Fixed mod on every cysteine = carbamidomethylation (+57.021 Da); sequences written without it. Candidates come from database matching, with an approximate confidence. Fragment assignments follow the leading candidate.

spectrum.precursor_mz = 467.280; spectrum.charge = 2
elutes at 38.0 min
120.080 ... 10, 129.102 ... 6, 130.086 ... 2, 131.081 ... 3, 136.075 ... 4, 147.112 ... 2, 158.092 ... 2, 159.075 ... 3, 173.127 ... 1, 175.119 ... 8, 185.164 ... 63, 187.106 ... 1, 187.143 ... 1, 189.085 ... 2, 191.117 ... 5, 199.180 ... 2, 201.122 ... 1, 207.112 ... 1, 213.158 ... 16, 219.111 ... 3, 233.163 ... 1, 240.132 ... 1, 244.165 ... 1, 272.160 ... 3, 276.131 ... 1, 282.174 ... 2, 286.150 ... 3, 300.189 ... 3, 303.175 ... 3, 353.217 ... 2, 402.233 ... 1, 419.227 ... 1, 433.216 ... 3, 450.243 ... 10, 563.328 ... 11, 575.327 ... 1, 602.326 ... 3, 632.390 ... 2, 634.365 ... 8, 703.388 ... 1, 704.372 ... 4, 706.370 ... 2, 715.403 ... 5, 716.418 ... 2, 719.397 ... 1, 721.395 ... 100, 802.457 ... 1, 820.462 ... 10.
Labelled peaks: y1 175.119 | y2 303.175 | y3 450.243 | y4 563.328 | y5 634.365 | y6 721.395 | y7 820.462 | b2 213.158 | b3 300.189 | y1-NH3 158.092 | y2-NH3 286.150 | y3-NH3 433.216 | y6-H2O 703.388 | y6-NH3 704.372 | y7-H2O 802.457 | b3-H2O 282.174 | b4-H2O 353.217 | a2 185.164 | int. SA-CO 131.081 | int. SA 159.075 | int. VS 187.106 | int. SAL 272.160 | int. FQ 276.131 | int. SALF 419.227 | immonium F 120.080
Rank 1: LVSALFQR, almost certain, 99%
Modifications: none
Elemental formula: C43H72N12O11
Monoisotopic mass: 932.5444 Da
Intensity explained: 84%
Source protein: Kinesin-like protein klp-19 (klp-19, O45935)
Position in protein: 114-121
Species: Caenorhabditis elegans
Order not shown by the fragments: none

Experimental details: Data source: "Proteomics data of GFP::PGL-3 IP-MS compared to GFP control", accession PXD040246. Sample: Caenorhabditis elegans. Enzymatic digestion was performed using trypsin. MS/MS on Orbitrap Exploris 480, fragmentation by HCD.